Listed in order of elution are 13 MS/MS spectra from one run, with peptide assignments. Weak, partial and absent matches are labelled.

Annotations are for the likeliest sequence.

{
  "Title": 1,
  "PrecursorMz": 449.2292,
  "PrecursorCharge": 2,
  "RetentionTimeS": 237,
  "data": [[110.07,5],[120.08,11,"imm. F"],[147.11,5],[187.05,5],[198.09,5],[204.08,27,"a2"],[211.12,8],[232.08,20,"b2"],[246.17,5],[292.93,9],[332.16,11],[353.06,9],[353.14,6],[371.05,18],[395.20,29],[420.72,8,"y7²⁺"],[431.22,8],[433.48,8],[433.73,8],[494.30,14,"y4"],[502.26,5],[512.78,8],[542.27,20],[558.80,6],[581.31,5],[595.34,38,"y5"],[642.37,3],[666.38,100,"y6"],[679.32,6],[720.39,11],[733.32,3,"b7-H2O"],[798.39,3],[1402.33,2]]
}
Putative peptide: GC(+71.04)ATFTVK - moderate, 80%; alternatively anything else - very weak, 20%

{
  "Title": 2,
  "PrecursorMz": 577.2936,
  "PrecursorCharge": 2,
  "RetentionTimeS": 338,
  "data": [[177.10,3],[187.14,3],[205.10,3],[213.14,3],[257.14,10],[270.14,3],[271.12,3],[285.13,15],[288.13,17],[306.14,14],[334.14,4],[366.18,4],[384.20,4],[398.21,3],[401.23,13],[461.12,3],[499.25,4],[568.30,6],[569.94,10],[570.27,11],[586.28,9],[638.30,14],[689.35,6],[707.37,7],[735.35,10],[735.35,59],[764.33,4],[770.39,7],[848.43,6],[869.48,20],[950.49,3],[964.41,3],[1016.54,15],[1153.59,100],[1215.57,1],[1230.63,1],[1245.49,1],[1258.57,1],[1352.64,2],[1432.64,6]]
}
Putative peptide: none found

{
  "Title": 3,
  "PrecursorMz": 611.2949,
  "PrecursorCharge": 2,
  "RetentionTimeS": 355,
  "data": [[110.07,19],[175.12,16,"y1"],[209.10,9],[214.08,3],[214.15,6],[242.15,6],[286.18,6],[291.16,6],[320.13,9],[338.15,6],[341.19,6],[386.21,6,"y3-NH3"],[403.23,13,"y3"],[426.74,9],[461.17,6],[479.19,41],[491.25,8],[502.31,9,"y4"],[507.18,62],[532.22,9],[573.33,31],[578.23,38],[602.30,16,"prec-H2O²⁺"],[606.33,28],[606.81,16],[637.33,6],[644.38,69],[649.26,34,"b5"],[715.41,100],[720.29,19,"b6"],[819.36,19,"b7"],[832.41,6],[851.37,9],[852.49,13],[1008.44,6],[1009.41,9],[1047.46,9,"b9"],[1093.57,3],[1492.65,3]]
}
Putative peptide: KM(+15.99)EDEAVLDR - weak, 40%; alternatively anything else - weak, 60%

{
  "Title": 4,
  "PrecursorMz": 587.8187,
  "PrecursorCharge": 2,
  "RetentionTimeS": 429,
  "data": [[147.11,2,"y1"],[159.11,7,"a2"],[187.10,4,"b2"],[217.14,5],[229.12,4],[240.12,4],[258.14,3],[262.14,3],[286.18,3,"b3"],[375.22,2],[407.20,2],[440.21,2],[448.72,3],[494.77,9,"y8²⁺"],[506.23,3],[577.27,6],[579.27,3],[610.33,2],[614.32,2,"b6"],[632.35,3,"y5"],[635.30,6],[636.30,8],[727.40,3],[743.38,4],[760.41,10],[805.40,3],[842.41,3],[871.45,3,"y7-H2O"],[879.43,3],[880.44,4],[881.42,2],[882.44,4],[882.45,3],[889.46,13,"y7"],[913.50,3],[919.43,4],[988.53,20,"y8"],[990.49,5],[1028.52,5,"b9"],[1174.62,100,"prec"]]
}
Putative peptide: VSVWAADWLK - weak, 45%; alternatively anything else - weak, 55%

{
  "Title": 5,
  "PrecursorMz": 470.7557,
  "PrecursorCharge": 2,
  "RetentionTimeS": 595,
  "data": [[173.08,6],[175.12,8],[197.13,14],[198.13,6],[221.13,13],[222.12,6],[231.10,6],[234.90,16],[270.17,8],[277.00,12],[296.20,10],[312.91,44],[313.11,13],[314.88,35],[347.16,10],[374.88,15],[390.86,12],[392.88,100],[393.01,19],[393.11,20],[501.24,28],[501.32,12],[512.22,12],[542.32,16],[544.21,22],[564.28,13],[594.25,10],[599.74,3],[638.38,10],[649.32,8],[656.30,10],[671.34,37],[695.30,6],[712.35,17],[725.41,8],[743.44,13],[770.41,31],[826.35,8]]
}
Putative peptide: no confident match

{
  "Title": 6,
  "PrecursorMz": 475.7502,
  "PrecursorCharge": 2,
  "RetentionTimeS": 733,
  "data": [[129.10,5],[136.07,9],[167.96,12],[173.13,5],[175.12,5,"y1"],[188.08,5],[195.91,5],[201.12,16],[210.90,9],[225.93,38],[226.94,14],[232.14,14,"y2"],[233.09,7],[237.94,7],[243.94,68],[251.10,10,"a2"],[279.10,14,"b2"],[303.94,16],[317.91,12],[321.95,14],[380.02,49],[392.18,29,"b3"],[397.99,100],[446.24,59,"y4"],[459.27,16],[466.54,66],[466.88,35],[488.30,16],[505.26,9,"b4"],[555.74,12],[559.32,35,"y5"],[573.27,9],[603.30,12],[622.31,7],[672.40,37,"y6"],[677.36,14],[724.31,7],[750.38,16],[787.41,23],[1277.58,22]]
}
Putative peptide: YDLIVDGR - moderate, 80%; alternatively anything else - very weak, 20%

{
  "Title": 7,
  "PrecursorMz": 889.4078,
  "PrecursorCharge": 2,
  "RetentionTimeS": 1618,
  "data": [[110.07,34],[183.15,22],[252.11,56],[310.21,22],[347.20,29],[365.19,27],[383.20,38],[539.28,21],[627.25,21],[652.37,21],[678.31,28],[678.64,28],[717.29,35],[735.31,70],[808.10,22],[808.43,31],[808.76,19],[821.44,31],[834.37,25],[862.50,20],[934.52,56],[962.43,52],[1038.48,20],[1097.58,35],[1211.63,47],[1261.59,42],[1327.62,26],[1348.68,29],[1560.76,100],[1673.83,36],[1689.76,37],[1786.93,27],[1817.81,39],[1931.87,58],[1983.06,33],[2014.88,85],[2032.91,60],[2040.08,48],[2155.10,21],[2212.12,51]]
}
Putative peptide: no confident match

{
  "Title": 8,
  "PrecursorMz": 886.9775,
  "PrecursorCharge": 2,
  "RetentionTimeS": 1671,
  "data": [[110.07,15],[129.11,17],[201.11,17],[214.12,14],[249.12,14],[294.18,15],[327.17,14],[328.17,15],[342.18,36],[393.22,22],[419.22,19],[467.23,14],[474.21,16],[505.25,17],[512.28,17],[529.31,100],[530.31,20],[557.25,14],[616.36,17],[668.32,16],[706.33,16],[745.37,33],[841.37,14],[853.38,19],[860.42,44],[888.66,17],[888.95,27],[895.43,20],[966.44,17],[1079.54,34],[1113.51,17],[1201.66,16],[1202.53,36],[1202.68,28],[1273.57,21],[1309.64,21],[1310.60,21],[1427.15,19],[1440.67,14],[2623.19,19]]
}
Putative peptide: unassigned

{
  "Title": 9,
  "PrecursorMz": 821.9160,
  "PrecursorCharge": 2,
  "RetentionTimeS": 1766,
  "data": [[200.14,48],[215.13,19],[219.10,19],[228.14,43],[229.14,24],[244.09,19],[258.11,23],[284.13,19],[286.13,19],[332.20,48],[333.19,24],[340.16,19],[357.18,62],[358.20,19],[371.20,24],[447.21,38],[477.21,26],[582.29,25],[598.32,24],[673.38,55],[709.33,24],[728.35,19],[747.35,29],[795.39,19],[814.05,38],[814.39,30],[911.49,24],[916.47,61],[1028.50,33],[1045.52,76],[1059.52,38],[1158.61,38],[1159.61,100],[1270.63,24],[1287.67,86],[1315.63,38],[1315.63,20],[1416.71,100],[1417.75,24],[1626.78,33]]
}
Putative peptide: unidentified

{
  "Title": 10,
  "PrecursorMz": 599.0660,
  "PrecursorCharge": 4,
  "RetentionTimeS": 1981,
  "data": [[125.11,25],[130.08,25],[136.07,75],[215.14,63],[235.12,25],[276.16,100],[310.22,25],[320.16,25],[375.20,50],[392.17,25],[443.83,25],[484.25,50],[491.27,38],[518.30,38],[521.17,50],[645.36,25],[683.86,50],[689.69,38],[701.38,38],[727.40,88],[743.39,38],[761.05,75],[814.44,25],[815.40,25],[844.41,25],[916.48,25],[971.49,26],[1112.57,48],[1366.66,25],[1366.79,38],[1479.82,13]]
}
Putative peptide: no peptide assigned

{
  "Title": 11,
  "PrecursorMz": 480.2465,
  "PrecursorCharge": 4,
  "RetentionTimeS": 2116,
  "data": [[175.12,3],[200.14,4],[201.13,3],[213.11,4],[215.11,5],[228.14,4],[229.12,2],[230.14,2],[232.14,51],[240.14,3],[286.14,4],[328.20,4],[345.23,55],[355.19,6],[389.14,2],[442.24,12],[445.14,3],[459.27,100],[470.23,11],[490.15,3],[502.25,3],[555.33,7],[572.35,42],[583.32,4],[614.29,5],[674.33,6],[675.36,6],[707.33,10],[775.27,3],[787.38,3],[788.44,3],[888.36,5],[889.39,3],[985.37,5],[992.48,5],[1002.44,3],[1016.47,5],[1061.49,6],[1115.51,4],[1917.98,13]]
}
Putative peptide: not identified

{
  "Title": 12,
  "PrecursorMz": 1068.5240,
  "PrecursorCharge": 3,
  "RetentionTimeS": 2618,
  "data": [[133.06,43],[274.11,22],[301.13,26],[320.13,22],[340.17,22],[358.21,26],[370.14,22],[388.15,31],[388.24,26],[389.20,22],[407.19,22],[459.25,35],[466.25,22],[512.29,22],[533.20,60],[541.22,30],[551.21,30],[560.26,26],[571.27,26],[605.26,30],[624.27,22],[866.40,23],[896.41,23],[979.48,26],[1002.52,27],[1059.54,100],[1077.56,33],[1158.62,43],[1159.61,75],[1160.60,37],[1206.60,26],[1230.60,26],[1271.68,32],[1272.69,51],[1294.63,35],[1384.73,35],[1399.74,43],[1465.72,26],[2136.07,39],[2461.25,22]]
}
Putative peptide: no reliable match

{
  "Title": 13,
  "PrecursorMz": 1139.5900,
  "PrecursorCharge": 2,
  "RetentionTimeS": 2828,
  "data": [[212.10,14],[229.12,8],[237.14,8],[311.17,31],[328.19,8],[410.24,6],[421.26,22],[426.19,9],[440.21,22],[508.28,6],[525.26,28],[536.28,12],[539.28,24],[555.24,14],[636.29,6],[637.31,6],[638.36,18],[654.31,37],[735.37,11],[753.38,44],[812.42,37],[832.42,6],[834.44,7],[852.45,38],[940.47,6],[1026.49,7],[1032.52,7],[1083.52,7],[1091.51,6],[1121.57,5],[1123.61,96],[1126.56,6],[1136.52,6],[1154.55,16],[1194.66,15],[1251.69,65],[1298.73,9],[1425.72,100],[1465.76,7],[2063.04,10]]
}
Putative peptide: none found

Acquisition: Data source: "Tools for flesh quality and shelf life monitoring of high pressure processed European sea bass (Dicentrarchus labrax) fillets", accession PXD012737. The sample was obtained from Dicentrarchus labrax. The study tests how high pressure processing (600 MPa, 25 °C, 5 min) affects the quality and shelf life of European sea bass fillets stored at 2 °C, compared with unprocessed control fillets. Label-free SWATH-MS proteomics was run on pooled myofibrillar and sarcoplasmic protein extracts from control and processed fillets after short-term and long-term storage. Myofibrillar (Tris/DTT/SDS) or sarcoplasmic (Tris) muscle extracts, acrylamide alkylation, short-GeLC in-gel trypsin digestion, C18 cleanup; nanoLC ChromXP C18 45 min gradient, TripleTOF 5600, IDA library of pooled mixture then SWATH per pool. The sample: run type: pooled QC. Digested with trypsin. MS/MS acquired on TripleTOF 5600.